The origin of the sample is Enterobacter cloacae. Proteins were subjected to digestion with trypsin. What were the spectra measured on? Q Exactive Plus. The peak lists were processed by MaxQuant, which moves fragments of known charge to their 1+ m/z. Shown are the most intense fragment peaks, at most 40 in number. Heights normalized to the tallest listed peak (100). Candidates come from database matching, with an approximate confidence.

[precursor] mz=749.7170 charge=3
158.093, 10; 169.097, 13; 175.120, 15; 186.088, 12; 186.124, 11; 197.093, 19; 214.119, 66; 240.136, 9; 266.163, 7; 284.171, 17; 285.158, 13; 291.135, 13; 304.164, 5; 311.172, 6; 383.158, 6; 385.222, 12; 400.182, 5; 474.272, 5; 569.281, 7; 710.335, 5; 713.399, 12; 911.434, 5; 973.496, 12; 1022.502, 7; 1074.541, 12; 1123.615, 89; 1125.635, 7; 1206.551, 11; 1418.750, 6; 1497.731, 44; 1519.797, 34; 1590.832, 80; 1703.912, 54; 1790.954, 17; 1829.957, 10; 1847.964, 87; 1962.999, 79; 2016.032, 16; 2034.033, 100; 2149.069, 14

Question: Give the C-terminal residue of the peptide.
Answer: The residue is lysine (K).

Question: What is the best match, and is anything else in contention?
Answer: VNADGSLATTGHPEALGSALTHK, probability 99%

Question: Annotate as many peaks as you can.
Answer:
284.171	y2
385.222	y3
713.399	y7
1123.615	y11
1418.750	y14
1519.797	y15
1590.832	y16
1703.912	y17
1790.954	y18
1847.964	y19
1962.999	y20
2034.033	y21
1074.541	y22(2+)
214.119	b2
285.158	b3
400.182	b4
266.163	y2-H2O
1829.957	y19-H2O
2016.032	y21-H2O
197.093	b2-NH3
383.158	b4-NH3
973.496	b21-H2O(2+)
186.124	a2
158.093	NA-CO internal
186.088	NA internal

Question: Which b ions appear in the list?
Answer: b2, b3 and b4.

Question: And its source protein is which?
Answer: Glutamate--cysteine ligase (gshA, A0A7H8UE14), residues 33 to 55.